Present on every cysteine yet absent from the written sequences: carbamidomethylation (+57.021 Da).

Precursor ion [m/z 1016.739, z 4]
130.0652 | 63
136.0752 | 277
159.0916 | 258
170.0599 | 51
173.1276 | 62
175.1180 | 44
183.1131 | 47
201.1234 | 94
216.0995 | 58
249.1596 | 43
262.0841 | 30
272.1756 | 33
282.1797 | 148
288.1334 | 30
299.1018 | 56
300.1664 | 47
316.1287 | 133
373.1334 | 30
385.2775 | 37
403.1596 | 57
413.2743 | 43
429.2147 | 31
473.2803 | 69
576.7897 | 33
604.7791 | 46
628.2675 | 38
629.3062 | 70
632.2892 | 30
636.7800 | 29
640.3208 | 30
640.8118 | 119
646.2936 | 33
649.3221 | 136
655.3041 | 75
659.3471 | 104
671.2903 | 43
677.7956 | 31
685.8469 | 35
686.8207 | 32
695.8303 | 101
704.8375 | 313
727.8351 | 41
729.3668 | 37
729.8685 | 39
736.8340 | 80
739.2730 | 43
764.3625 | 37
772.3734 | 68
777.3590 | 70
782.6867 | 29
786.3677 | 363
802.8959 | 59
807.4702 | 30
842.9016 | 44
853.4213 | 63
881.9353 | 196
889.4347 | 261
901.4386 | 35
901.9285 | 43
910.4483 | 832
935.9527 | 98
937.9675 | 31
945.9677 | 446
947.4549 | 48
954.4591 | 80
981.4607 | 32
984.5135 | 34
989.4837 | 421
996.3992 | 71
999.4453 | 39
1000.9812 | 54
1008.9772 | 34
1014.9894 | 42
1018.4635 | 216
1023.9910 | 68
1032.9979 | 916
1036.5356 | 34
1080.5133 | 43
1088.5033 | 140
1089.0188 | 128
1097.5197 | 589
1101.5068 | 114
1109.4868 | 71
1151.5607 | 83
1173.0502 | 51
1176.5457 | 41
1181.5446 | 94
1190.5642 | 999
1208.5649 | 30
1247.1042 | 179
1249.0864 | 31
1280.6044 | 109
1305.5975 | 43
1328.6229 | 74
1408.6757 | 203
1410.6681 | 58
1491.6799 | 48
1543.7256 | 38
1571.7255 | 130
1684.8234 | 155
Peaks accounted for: 136.0752 = imm. Y, 159.0916 = imm. W, 173.1276 = a2, 175.1180 = y1, 183.1131 = b2-H2O, 201.1234 = b2, 282.1797 = b3-H2O, 288.1334 = internal WE-CO, 316.1287 = internal WE, 373.1334 = internal DEQ, 385.2775 = a4, 403.1596 = internal WES, 413.2743 = b4, 429.2147 = internal IWE, 473.2803 = y4, 629.3062 = y11++, 632.2892 = b11-NH3++, 640.8118 = b11++, 659.3471 = y6, 685.8469 = y12++, 695.8303 = b12-H2O++, 704.8375 = b12++, 729.3668 = y13++, 729.8685 = y13++ 13C, 777.3590 = b13-H2O++, 786.3677 = b13++, 802.8959 = y14++, 807.4702 = b7, 842.9016 = b14++, 853.4213 = y15++, 881.9353 = y16++, 889.4347 = y8, 901.4386 = y17-H2O++, 901.9285 = y17-NH3++, 910.4483 = y17++, 935.9527 = b15++, 945.9677 = y18++, 989.4837 = y19++, 1023.9910 = y20-H2O++, 1032.9979 = y20++, 1036.5356 = b9, 1088.5033 = y21-H2O++, 1089.0188 = y21-NH3++, 1097.5197 = y21++, 1101.5068 = y10, 1151.5607 = b10, 1181.5446 = y22-H2O++, 1190.5642 = y22++, 1247.1042 = y23++, 1280.6044 = b11, 1328.6229 = y24++, 1408.6757 = b12, 1543.7256 = a13, 1571.7255 = b13, 1684.8234 = b14
Sequence: VTVISK[Acetyl]HNDDEQYIWESSAGGTFSIRPDTEGEQLGR - 0.90
PTMs: acetylation on K6
Residues the ladder does not order: V1-T2, V3-I4, S5-H7, N8-D9, P27-D28, T29-E30, G31-E32, Q33-G35

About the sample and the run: The proteins were cleaved with trypsin. How were the spectra acquired? On Q Exactive, using HCD.